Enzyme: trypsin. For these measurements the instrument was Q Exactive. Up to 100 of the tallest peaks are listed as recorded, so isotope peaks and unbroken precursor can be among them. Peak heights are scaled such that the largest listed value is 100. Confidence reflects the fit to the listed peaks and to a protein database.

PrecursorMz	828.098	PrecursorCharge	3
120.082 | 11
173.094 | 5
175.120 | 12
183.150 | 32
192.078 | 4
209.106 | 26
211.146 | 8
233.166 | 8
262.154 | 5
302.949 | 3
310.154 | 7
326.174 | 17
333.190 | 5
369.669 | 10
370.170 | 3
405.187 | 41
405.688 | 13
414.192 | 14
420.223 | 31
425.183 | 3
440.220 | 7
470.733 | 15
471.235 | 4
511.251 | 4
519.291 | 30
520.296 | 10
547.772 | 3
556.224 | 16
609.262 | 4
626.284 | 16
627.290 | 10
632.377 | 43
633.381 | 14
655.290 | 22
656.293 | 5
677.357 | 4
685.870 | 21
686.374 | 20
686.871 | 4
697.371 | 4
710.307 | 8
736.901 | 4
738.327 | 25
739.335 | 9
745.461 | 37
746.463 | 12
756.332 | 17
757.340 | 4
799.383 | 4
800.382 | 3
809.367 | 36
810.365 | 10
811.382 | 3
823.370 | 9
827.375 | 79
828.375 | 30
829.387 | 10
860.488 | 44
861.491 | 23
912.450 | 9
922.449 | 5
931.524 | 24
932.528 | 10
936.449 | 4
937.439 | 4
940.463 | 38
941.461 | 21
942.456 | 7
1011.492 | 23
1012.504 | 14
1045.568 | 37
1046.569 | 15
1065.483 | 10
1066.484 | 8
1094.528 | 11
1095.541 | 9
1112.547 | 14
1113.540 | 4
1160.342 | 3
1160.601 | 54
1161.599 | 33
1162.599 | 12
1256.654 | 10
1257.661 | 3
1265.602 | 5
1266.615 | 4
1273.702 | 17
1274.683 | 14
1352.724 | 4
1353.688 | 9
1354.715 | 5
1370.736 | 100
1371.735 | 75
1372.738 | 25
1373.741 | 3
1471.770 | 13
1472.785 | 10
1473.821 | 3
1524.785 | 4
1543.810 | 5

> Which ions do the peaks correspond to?
| m/z | ion |
|---|---|
| 175.120 | y1 |
| 262.154 | y2 |
| 333.190 | y3 |
| 420.223 | y4 |
| 519.291 | y5 |
| 632.377 | y6 |
| 745.461 | y7 |
| 860.488 | y8 |
| 931.524 | y9 |
| 1045.568 | y10 |
| 1160.601 | y11 |
| 1370.736 | y13 |
| 685.870 | y13^2 |
| 1471.770 | y14 |
| 209.106 | b2 |
| 310.154 | b3 |
| 425.183 | b4 |
| 556.224 | b5 |
| 655.290 | b6 |
| 756.332 | b7 |
| 414.192 | b8^2 |
| 940.463 | b9 |
| 470.733 | b9^2 |
| 1011.492 | b10 |
| 1112.547 | b11 |
| 1256.654 | y12-NH3 |
| 1352.724 | y13-H2O |
| 677.357 | y13-NH3^2 |
| 738.327 | b7-H2O |
| 369.669 | b7-H2O^2 |
| 809.367 | b8-H2O |
| 405.187 | b8-H2O^2 |
| 922.449 | b9-H2O |
| 1094.528 | b11-H2O |
| 547.772 | b11-H2O^2 |
| 173.094 | int. TA |
| 183.150 | int. PI-CO |
| 211.146 | int. PI |
| 326.174 | int. PID |
| 440.220 | int. PIDN |
| 511.251 | int. PIDNA |
| 626.284 | int. PIDNAD |
| 370.170 | b7-H2O^2+i |
| 405.688 | b8-H2O^2+i |
| 471.235 | b9^2+i |
| 520.296 | y5+i |
| 627.290 | int. PIDNAD+i |
| 633.381 | y6+i |
| 656.293 | b6+i |
| 686.374 | y13^2+i |
| 686.871 | y13^2+2i |
| 739.335 | b7-H2O+i |
| 746.463 | y7+i |
| 757.340 | b7+i |
| 810.365 | b8-H2O+i |
| 861.491 | y8+i |
| 932.528 | y9+i |
| 941.461 | b9+i |
| 942.456 | b9+2i |
| 1012.504 | b10+i |
| 1046.569 | y10+i |
| 1095.541 | b11-H2O+i |
| 1161.599 | y11+i |
| 1162.599 | y11+2i |
| 1257.661 | y12-NH3+i |
| 1371.735 | y13+i |
| 1372.738 | y13+2i |
| 1373.741 | y13+3i |
| 1472.785 | y14+i |

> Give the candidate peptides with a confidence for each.
1. AHTDMVTAIATPIDNADIIVSASR [99%]

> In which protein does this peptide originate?
Small ribosomal subunit protein RACK1z (RACK1A, O24456), residues 13 to 36.

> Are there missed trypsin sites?
There are none.